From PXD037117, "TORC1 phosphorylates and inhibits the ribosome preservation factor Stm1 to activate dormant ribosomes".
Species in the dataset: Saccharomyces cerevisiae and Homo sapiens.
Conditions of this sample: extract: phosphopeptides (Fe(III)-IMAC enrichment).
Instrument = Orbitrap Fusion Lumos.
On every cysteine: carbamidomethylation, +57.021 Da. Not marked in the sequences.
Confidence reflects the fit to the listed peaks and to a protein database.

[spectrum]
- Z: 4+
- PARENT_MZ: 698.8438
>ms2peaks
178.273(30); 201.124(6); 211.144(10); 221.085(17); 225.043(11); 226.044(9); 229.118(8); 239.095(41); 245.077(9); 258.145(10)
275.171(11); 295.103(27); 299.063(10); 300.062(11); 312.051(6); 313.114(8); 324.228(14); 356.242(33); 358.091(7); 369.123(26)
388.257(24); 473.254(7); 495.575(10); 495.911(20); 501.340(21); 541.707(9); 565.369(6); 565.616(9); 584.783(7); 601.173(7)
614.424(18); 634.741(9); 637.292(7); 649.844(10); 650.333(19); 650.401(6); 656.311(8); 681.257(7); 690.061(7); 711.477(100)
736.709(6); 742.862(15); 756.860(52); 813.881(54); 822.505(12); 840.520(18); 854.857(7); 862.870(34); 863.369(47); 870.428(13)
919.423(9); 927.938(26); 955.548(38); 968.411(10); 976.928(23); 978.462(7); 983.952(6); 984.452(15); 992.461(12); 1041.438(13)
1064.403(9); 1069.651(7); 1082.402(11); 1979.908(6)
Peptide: unknown